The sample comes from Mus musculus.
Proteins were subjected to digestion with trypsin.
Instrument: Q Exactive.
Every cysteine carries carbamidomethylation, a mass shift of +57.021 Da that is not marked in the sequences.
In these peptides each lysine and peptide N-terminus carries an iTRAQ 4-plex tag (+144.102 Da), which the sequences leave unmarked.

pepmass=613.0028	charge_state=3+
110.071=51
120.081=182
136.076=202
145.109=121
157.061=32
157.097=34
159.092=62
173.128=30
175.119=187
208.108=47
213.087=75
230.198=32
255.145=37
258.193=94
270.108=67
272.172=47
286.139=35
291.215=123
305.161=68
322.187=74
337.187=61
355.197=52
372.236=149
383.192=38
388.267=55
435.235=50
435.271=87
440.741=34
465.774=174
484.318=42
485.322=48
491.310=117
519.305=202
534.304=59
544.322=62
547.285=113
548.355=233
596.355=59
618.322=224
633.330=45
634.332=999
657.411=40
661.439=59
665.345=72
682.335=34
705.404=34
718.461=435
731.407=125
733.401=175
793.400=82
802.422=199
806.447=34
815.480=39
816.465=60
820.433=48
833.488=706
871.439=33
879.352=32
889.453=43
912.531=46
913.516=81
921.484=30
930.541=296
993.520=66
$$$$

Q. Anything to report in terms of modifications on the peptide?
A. No modifications to list.

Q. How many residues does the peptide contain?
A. Residues: 15.

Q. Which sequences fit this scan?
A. SLSDALISLQMVYPR
Confidence: 0.98
Also possible: n/a

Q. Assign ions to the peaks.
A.
m/z 175.12: y_1
m/z 272.17: y_2
m/z 435.24: y_3
m/z 534.30: y_4
m/z 665.35: y_5
m/z 793.40: y_6
m/z 993.52: y_8
m/z 547.29: b_4
m/z 618.32: b_5
m/z 731.41: b_6
m/z 255.15: y_2-NH3
m/z 889.45: y_7-NH3
m/z 913.52: b_8-H2O
m/z 136.08: imm. Y
m/z 145.11: cleaved tag

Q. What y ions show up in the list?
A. y1, y2, y3, y4, y5, y6 and y8.

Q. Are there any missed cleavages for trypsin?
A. No missed sites.

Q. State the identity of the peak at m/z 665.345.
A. m/z 665.345: y_5, the last 5 residues (MVYPR), charge 1+.